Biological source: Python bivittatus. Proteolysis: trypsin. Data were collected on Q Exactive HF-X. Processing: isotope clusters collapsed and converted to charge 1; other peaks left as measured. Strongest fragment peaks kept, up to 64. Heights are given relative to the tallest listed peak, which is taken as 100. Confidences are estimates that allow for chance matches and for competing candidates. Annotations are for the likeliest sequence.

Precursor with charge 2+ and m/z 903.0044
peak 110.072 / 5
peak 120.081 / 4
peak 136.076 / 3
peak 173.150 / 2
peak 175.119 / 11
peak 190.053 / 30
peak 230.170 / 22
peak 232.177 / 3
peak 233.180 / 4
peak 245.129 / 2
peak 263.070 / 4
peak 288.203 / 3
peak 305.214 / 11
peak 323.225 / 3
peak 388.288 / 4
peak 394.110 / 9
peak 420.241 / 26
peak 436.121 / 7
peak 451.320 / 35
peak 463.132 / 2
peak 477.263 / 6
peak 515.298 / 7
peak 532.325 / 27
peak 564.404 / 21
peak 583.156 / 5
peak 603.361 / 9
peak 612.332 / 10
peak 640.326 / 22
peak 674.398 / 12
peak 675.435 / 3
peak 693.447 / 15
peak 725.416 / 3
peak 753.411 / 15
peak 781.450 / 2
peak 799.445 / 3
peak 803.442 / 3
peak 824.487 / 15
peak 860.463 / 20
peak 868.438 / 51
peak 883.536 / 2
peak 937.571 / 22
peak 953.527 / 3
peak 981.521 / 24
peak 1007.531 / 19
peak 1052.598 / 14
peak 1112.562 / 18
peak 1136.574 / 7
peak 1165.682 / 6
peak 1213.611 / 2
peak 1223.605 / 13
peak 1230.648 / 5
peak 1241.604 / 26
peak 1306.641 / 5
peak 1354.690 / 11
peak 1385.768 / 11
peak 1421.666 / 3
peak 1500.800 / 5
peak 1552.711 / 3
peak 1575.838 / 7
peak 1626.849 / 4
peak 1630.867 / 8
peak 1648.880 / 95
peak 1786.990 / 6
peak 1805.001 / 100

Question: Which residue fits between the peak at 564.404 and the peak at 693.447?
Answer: Gap: 129.043 | Match: glutamate (E) | Residue mass: 129.043

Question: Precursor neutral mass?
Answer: A neutral mass of 1803.994 Da follows from (m/z − 1.00728) × 2.

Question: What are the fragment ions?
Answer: 451.320 is y1, 564.404 is y2, 693.447 is y3, 824.487 is y4, 937.571 is y5, 1052.598 is y6, 1165.682 is y7, 1385.768 is y9, 420.241 is b1, 477.263 is b2, 640.326 is b3, 753.411 is b4, 868.438 is b5, 981.521 is b6, 1112.562 is b7, 1241.604 is b8, 1354.690 is b9, 675.435 is y3-18, 1223.605 is b8-18, 612.332 is a3, 725.416 is a4, 953.527 is a6, 1213.611 is a8, 1805.001 is p, 136.076 is imm. Y, 305.214 is whole tag

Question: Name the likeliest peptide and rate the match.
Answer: [TMTpro]-DGYIDLMELK[TMTpro], probability 99%

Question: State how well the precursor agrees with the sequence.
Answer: Calculated m/z 903.0042 implies an error of +0.3 ppm.

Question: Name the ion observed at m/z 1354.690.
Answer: At m/z 1354.690 the ion is b9, which denotes the first 9 residues (DGYIDLMEL), charge 1+.

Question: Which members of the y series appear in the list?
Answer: y1, y2, y3, y4, y5, y6, y7 and y9.

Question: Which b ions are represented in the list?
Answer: b1, b2, b3, b4, b5, b6, b7, b8 and b9.